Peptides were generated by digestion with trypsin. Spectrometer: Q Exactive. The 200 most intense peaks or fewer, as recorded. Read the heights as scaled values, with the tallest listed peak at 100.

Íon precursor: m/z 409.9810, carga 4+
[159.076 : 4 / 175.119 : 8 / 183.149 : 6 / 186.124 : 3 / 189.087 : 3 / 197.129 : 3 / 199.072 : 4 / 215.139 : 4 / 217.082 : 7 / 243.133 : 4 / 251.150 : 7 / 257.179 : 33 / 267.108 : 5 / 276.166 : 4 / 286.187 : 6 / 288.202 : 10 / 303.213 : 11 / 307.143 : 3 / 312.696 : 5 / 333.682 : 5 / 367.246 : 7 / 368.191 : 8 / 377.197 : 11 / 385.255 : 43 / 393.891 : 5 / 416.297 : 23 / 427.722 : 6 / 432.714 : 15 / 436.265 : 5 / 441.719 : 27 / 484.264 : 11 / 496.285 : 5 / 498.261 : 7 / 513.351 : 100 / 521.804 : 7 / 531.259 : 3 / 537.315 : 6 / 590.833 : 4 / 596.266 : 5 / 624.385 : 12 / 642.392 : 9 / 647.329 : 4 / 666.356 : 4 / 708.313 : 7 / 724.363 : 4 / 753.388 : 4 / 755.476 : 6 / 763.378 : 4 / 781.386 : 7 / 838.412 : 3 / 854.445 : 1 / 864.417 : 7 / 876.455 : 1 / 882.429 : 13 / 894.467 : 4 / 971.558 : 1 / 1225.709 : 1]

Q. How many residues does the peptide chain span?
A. Peptide length = 14 residues.

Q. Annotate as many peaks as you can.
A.
| m/z | ion |
|---|---|
| 513.351 | y4 |
| 257.179 | y4 2+ |
| 441.719 | b8 2+ |
| 416.297 | y3 |
| 432.714 | b8-H2O 2+ |
| 882.429 | b8 |
| 624.385 | y5-H2O |
| 377.197 | b7 2+ |
| 303.213 | y2 |
| 642.392 | y5 |
| 368.191 | b7-H2O 2+ |
| 251.150 | internal LH |
| 217.082 | internal ES |
| 498.261 | b9 2+ |
| 367.246 | internal PIR |
| 864.417 | b8-H2O |
| 286.187 | y2-NH3 |
| 755.476 | y6 |
| 537.315 | b5 |
| 333.682 | b6 2+ |
| 312.696 | y5-H2O 2+ |
| 267.108 | internal HE |
| 496.285 | internal EPIR |
| 436.265 | internal GKLH |
| 199.072 | internal ES-H2O |
| 215.139 | internal EL-CO |
| 666.356 | b6 |
| 243.133 | internal EL |
| 159.076 | b2 |
| 753.388 | b7 |
| 189.087 | internal ES-CO |
| 186.124 | internal GK |
| 971.558 | y8 |

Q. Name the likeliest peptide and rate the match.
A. TGKLHESELEPIRK
Match probability: 99%

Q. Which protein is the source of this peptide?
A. Saxitoxin and tetrodotoxin-binding protein 1 (LOC106611802, A0A1S3SU51), residues 163 to 176.

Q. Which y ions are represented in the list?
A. y2, y3, y4, y5, y6 and y8.